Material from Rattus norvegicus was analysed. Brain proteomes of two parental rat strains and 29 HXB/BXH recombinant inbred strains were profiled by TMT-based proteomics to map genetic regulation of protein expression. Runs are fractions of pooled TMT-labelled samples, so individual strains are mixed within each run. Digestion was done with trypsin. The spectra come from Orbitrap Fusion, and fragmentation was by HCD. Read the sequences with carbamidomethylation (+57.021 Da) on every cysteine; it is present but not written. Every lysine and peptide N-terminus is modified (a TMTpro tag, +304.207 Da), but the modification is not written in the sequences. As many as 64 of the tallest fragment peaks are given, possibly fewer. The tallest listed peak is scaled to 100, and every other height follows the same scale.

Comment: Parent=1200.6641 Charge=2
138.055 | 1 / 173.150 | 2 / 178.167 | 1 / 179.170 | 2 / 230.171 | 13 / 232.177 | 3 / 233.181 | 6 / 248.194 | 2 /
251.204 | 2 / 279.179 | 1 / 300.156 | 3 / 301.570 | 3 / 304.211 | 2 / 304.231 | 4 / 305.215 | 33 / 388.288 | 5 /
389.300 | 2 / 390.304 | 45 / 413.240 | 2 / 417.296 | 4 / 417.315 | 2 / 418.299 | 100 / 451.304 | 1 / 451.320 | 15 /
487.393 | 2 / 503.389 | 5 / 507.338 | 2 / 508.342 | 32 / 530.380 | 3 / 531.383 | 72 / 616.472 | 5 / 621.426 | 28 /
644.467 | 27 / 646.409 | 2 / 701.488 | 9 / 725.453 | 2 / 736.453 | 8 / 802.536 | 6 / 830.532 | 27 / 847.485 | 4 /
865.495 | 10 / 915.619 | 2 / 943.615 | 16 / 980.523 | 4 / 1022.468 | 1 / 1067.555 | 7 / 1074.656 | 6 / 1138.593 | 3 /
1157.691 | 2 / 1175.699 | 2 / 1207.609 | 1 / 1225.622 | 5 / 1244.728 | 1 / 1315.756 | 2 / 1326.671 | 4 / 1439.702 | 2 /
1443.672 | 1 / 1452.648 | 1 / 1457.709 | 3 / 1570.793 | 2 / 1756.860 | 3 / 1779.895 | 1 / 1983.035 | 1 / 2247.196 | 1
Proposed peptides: {"ILIGELMTSASDEDLGK": "confident"}
Molecular formula: C92[13C]14H180N20[15N]4O35S; Precursor error: +0.9 ppm; Share of listed intensity explained: 88%; Order not fixed by the main ion series: none
Peak labels:
- internal IGE, 300.156
- tag ion, 305.215
- a1, 390.304
- internal LIGE, 413.240
- b1, 418.299
- y1, 451.320
- a2, 503.389
- y2, 508.342
- b2, 531.383
- a3, 616.472
- y3, 621.426
- b3, 644.467
- b4, 701.488
- y4, 736.453
- a5, 802.536
- b5, 830.532
- y5-H2O, 847.485
- y5, 865.495
- a6, 915.619
- b6, 943.615
- y6, 980.523
- y7, 1067.555
- b7, 1074.656
- y8, 1138.593
- b8-H2O, 1157.691
- b8, 1175.699
- y9-H2O, 1207.609
- y9, 1225.622
- b9-H2O, 1244.728
- b10-H2O, 1315.756
- y10, 1326.671
- y11-H2O, 1439.702
- y11, 1457.709
- y12, 1570.793
- y14, 1756.860
- b14, 1779.895
- y16, 1983.035